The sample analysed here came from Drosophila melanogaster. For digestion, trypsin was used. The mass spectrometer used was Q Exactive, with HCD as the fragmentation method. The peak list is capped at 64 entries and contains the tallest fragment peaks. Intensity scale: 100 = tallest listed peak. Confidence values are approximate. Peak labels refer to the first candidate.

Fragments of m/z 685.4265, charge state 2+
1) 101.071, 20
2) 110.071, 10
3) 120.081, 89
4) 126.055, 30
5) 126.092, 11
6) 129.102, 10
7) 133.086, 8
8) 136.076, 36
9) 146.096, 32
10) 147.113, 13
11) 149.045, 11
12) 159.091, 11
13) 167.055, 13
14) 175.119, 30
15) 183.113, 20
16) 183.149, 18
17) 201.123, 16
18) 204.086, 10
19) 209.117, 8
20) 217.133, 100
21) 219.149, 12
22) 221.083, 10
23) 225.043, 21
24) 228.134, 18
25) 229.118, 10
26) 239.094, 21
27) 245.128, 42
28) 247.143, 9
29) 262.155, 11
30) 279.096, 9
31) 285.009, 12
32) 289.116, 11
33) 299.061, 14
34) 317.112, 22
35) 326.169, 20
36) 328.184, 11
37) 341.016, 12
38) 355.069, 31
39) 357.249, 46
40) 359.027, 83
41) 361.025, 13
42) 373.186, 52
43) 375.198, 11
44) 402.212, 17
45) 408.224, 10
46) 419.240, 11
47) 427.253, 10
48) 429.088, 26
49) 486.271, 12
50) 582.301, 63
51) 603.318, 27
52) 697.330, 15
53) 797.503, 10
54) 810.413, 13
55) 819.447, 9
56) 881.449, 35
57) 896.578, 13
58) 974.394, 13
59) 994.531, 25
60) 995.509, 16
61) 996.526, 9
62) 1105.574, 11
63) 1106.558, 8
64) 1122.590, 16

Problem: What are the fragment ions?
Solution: 147.113: y1, 357.249: y3, 797.503: y7, 896.578: y8, 228.134: b3, 375.198: b4, 129.102: y1-H2O, 101.071: a2, 120.081: Imm-F

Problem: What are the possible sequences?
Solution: {"AGVFVVVEVIPLK": 0.99}

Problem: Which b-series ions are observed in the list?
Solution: b3 and b4.

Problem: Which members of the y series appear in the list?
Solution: y1, y3, y7 and y8.